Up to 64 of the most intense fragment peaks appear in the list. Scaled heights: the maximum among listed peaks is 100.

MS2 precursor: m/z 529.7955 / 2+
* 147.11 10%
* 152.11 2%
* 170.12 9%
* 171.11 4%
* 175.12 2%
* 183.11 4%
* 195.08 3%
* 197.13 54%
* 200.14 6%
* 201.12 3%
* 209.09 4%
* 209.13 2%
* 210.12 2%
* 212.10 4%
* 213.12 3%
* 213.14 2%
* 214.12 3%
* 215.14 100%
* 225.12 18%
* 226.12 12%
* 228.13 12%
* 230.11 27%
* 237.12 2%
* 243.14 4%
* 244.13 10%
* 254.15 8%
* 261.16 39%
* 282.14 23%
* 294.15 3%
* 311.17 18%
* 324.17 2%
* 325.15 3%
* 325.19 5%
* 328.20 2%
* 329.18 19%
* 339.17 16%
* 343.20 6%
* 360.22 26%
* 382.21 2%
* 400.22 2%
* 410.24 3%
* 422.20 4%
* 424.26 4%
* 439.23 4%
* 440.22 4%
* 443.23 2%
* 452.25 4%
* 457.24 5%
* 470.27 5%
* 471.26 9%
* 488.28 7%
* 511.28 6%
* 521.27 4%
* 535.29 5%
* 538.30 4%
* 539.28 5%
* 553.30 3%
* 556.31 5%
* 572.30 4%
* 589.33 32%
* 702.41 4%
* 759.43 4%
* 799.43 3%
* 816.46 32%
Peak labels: 147.11 y1, 261.16 y2, 360.22 y3, 488.28 y4, 589.33 y5, 702.41 y6, 759.43 y7, 816.46 y8, 244.13 y2-NH3, 343.20 y3-NH3, 470.27 y4-H2O, 471.26 y4-NH3, 572.30 y5-NH3, 799.43 y8-NH3, 225.12 b2-H2O, 282.14 b3-H2O, 339.17 b4-H2O, 452.25 b5-H2O, 553.30 b6-H2O, 215.14 a2, 171.11 int. IG, 200.14 int. QV-CO, 212.10 int. TQ-H2O, 214.12 int. VN, 228.13 int. QV, 230.11 int. TQ, 311.17 int. TQV-H2O, 329.18 int. TQV, 443.23 int. TQVN
Rank 1: EIGGLTQVNK
ID confidence: secure
Mass error: -0.3 ppm
Backbone bonds with an ion: 8 of 9
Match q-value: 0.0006
Organism: Homo sapiens
Residues the ladder does not order: E1-I2

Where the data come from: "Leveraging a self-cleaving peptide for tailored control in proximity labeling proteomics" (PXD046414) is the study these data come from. Taxonomy: Homo sapiens. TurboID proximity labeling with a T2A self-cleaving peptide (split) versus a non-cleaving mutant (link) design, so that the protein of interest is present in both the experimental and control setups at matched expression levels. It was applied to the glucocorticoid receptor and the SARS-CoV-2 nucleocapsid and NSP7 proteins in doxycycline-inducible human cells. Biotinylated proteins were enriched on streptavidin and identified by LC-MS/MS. Sample details: material: cells; extract: streptavidin pull-down of biotinylated proteins. Digestion enzyme: trypsin. Mass spectrometer: Q Exactive HF. Processing: isotope clusters collapsed and converted to charge 1; other peaks left as measured.